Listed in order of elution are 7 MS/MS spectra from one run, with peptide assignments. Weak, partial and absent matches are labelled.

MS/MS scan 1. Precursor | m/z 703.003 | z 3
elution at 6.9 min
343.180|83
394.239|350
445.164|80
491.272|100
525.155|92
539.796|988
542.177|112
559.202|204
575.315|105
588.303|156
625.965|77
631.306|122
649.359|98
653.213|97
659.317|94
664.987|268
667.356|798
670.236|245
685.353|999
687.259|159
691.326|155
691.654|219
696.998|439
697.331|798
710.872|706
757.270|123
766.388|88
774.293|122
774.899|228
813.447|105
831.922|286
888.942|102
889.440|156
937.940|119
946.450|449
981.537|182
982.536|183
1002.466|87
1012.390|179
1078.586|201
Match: NTN(deam)NNQSPSAPPAKPPSTQR
Est. probability: 55%
Other contenders: NTNN(deam)NQSPSAPPAKPPSTQR, 25%; N(deam)TNNNQSPSAPPAKPPSTQR, 20%
The site of the modification is ambiguous.
Labelled peaks for the first candidate: y_6 685.353, y_10^2+ 539.796, y_13^2+ 667.356, parent-NH3^3+ 697.331, y_14^2+ 710.872, y_18^2+ 946.450, parent-H2O^3+ 696.998, internal PPAK 394.239, y_16^2+ 831.922, y_19^3+ 664.987, b_6-NH3 670.236, y_15^2+ 774.899, b_5 559.202, y_10 1078.586, y_9 M+1 982.536, y_9 981.537, b_10-NH3 1012.390, b_6 687.259, y_5 588.303, y_17^2+ M+1 889.440, b_7-NH3 757.270, y_18^3+ 631.306, b_7 774.293, y_18-NH3^2+ 937.940, b_5-NH3 542.177, y_11^2+ 575.315, y_7 813.447, y_17^2+ 888.942, y_9^2+ 491.272, y_15-NH3^2+ 766.388, y_6^2+ 343.180, b_4 445.164

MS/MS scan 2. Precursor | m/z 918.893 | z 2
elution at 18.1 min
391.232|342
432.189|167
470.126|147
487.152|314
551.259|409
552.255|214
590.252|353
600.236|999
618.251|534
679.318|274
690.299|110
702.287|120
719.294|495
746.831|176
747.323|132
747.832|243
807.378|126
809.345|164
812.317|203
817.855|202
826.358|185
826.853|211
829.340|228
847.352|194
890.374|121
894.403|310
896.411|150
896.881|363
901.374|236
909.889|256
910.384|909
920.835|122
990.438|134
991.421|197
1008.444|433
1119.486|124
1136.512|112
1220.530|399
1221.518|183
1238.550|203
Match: GEGTC(cam)IT(-h2o)QNSQQC(cam)MLK
Est. probability: 40%
Other contenders: GEGT(-h2o)C(cam)ITQNSQQC(cam)MLK, 30%; GE(-h2o)GTC(cam)ITQNSQQC(cam)MLK, 20%
The site of the modification is ambiguous.
Labelled peaks for the first candidate: b_6-H2O 600.236, parent-NH3^2+ 910.384, b_6 618.251, y_8 1008.444, y_4 551.259, a_6 590.252, y_3 391.232, b_5-H2O 487.152, y_7 894.403, y_5 679.318, parent-H2O^2+ 909.889, b_8 829.340, b_8-NH3 812.317, y_8-NH3 991.421, y_12^2+ 746.831, internal GTC(cam)I 432.189, y_8-H2O 990.438, y_6 807.378, y_9-NH3 1119.486, y_15^2+ 890.374, y_9 1136.512

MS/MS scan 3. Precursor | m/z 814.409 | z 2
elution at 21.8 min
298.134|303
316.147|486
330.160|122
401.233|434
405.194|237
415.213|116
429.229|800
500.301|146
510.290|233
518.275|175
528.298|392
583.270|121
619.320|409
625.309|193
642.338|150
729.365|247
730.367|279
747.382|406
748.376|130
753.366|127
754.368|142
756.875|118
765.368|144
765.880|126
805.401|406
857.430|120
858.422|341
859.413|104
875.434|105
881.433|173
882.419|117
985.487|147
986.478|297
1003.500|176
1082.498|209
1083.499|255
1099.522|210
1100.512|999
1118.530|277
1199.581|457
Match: VTDLVN(-nh3)QQQTLEEK
Est. probability: 70%
Labelled peaks: y_9 1100.512, b_4 429.229, b_3 316.147, y_10 1199.581, a_4 401.233, y_5 619.320, y_6 747.382, parent-H2O^2+ 805.401, b_5 528.298, y_7-NH3 858.422, b_3-H2O 298.134, y_8-NH3 986.478, y_6-NH3 730.367, y_9-NH3 1083.499, y_6-H2O 729.365, y_3 405.194, b_5-H2O 510.290, y_9-H2O 1082.498, b_6 625.309, y_8 1003.500, y_4 518.275, b_8 881.433, y_8-H2O 985.487, a_5 500.301, b_7 753.366, internal TDL 330.160, y_7-H2O 857.430, y_7 875.434

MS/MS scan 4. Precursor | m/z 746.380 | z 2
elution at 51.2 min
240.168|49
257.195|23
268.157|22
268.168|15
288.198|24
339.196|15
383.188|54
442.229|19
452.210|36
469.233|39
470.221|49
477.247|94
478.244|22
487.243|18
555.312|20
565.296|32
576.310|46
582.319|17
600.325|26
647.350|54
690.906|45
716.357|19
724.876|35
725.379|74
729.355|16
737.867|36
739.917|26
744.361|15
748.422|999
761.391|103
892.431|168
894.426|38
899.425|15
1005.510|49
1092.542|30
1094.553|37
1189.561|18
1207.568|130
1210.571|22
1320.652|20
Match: K(carb)IDSLMNAVGC(cam)LK
Est. probability: 55%
Other contenders: (carb)-KIDSLMNAVGC(cam)LK, 35%
The site of the modification is ambiguous.
Labelled peaks for the first candidate: y_8 892.431, y_11 1207.568, y_7 761.391, y_4 477.247, b_3-NH3 383.188, y_6 647.350, y_9 1005.510, b_4-NH3 470.221, y_5 576.310, b_4-H2O 469.233, parent-NH3^2+ 737.867, y_10 1092.542, b_5 600.325, a_2 257.195, y_12 1320.652, b_4 487.243, y_11-H2O 1189.561, b_5-H2O 582.319, b_8-NH3 899.425, y_7-NH3 744.361, b_2-NH3 268.168

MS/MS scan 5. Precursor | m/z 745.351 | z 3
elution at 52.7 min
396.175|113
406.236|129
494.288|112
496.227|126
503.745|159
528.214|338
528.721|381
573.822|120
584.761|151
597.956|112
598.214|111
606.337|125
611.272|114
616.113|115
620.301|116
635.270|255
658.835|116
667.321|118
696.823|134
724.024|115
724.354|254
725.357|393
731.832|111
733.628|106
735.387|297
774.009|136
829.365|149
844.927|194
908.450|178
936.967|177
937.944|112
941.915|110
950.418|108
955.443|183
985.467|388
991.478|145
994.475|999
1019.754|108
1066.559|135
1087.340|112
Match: M(ox)VN(deam)GQEELHIISMETTSIGK
Est. probability: 75%
Labelled peaks: y_18^2+ 994.475, y_18-H2O^2+ 985.467, b_9^2+ 528.214, y_7 735.387, parent-CH4SO^3+ M+1 724.354, y_16^2+ 908.450, y_17^2+ 936.967, b_10^2+ 584.761, y_10 1066.559, y_6 606.337, y_12^2+ 658.835, parent-CH4SO^3+ 724.024, b_17-H2O^2+ 950.418

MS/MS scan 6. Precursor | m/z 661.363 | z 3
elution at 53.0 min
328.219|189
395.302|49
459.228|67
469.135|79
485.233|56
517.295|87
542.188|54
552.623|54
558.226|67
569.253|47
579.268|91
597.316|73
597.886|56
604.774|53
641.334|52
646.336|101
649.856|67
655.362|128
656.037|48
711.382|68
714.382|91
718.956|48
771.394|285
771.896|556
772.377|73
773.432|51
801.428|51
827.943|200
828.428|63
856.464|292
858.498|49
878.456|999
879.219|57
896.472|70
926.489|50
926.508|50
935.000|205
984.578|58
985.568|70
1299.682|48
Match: LITINQQ(deam)WKPIEELQK
Est. probability: 40%
Other contenders: LITINQ(deam)QWKPIEELQK, 35%; LITIN(deam)QQWKPIEELQK, 20%
The site of the modification is ambiguous.
Labelled peaks for the first candidate: y_14^2+ 878.456, y_7 856.464, y_12^2+ 771.394, y_15^2+ 935.000, y_13^2+ 827.943, b_3 328.219, parent-H2O^3+ 655.362, y_5 646.336, y_11^2+ 714.382, y_4 517.295, internal NQQ(deam)W 558.226, y_8 984.578, internal INQQ(deam) 485.233, y_10-H2O^2+ 641.334, y_15-NH3^2+ 926.489, y_10 1299.682

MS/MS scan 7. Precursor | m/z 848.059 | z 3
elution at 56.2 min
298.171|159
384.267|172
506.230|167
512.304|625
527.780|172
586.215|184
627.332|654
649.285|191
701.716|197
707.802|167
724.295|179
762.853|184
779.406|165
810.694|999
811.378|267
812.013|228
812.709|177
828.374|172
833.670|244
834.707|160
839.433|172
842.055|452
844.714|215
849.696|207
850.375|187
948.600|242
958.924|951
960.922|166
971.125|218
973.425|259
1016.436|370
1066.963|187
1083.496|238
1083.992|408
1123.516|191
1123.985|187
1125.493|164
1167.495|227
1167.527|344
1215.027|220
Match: no peptide assigned

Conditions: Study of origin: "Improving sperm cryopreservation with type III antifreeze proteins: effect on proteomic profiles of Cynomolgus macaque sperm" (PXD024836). Recorded for this sample: organism: Macaca fascicularis; material: sperm. For digestion, trypsin was used. The spectra were recorded on timsTOF Pro.